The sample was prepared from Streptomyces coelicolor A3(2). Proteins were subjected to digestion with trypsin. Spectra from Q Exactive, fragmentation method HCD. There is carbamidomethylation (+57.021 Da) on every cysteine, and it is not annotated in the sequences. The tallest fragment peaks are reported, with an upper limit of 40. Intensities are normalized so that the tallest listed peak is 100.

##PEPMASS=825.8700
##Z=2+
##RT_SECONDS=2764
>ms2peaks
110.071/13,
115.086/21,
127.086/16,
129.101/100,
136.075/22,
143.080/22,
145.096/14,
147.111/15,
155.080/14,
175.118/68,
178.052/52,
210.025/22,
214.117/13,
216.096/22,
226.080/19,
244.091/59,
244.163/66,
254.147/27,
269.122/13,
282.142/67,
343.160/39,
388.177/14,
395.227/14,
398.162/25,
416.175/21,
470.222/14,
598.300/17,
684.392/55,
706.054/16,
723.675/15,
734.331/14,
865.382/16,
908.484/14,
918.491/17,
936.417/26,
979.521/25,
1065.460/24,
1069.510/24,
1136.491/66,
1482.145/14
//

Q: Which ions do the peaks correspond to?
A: y1-H2O 129.101, y10 1136.491, y2 244.163, int. NEV 343.160, y8 936.417, b4-H2O 398.162, y9 1065.460, b4 416.175, y7 865.382, y1 147.111, b2-H2O 155.080, a4 388.177, a2 145.096, b3-H2O 269.122

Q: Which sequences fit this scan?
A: ATNEVAEAMNDNFPK
Match probability: 0.99
Alternatives: none

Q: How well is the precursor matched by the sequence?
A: That is an error of -6.1 ppm, since the calculated m/z is 825.8750.